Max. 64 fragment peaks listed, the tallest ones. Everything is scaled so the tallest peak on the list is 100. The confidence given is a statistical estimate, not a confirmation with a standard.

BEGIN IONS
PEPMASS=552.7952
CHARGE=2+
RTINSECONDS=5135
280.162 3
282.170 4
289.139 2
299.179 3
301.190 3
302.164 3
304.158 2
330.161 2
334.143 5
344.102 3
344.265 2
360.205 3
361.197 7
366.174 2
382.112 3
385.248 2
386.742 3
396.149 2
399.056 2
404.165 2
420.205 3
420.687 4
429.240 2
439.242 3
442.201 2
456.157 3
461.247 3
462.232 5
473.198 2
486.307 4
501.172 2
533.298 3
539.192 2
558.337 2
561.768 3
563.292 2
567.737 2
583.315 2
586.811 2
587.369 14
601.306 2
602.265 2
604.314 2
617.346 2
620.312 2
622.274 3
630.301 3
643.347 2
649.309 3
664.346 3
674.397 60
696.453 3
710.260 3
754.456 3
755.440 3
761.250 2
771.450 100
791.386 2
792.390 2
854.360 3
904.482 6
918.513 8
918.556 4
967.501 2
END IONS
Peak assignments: 334.143 b3; 361.197 y2; 587.369 y4; 674.397 y5; 771.450 y6; 918.513 y7
Best match: ADFPSLLWR - 99%
Chemical formula: C53H77N13O13 | Mass error: -0.5 ppm | Matched intensity: 55% | Cleavages seen: 5 of 8 | Protein's organism: Schizosaccharomyces pombe | Residues the ladder does not order: A1-D2, W8-R9

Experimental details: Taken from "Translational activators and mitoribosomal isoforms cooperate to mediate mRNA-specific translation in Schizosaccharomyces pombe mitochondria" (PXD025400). Sample origin: Schizosaccharomyces pombe 927. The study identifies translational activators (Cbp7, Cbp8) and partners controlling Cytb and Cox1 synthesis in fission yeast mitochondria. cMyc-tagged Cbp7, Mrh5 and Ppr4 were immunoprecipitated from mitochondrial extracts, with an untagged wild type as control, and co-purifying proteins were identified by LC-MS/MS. Experimental condition: material: mitochondria; extract: anti-cMyc immunoprecipitate. Protein cleavage by trypsin. Mass spectrometer used: timsTOF Pro.